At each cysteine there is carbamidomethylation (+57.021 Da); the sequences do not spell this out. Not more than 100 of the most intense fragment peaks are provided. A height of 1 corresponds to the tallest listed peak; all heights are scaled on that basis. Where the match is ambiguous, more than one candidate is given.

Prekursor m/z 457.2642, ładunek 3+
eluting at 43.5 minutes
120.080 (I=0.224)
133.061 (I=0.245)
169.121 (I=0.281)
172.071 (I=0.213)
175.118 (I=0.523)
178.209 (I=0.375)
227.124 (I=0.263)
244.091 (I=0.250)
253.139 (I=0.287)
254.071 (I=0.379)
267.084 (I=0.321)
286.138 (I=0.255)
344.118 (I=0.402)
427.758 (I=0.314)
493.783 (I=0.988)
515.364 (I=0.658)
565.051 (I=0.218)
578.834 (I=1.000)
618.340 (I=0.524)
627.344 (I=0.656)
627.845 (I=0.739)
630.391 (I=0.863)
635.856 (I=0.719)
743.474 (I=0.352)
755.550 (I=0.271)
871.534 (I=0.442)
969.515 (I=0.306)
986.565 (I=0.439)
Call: VNGLDQLDKLVR
Confidence: 0.99
Mods: none
Monoisotopic mass: 1368.7725 Da
Share of listed intensity explained: 67%
Bond coverage: 8 of 11
Neutral mass: 1368.771 Da
Order taken from the database: G3-L4, K9-V11
Peak annotations: [(172.071, "internal NG"), (175.118, "y1"), (244.091, "internal DQ"), (286.138, "internal GLD"), (427.758, "y7-NH3^2+"), (493.783, "y8^2+"), (515.364, "y4"), (578.834, "y10^2+"), (627.344, "y11-NH3^2+"), (627.845, "y11-NH3^2+ iso1"), (630.391, "y5"), (635.856, "y11^2+"), (743.474, "y6"), (871.534, "y7"), (986.565, "y8")]

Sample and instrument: Sampled organism(s): Mycolicibacterium smegmatis. Conditions of this sample: material: cells; genotype: CarD-FLAG; treatment: anhydrotetracycline induction; dose: 1 ng/mL anhydrotetracycline; time: exponential phase (6 h); medium: Middlebrook 7H9 with 0.2% glycerol and 0.05% Tween 80; extract: anti-FLAG immunoprecipitation eluate. Digestion protease: trypsin. The instrument in this experiment was Orbitrap Fusion Lumos; ions were fragmented by HCD.